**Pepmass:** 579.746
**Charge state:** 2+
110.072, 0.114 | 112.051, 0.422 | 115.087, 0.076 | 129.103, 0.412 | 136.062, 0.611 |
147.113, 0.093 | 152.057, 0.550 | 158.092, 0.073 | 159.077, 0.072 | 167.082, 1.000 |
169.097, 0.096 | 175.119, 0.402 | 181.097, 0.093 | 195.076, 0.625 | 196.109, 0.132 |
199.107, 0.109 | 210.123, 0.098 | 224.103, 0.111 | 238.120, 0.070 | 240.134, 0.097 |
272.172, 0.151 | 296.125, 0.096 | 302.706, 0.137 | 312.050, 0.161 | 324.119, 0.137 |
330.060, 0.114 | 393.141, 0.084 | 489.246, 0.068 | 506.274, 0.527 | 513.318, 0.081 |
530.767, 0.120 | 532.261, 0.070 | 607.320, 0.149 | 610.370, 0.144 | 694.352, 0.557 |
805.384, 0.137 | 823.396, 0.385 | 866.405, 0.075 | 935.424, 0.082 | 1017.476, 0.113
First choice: AS(+79.97)PESTPAYR - 99%
Modifications: phosphorylation on S2
Matched intensity: 27%
Bonds covered: 5 of 9
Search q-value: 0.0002
Order taken from the database: A1-P3, P7-Y9
Peak labels: 175.12 = y1, 506.27 = y4, 607.32 = y5, 694.35 = y6, 823.40 = y7, 158.09 = y1-NH3, 489.25 = y4-NH3, 805.38 = y7-H2O, 238.12 = b3-H3PO4

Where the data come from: Sample source (organism): Neurospora crassa. Sample details: strain: FGSC 2489; genotype: wild type; medium: Vogel's salts, pre-grown on 2% sucrose; treatment: cellobiose; dose: 0.5%; time: 2 minute; extract: IMAC phosphopeptide enrichment. Proteins were digested with trypsin. Spectra were acquired on Q Exactive.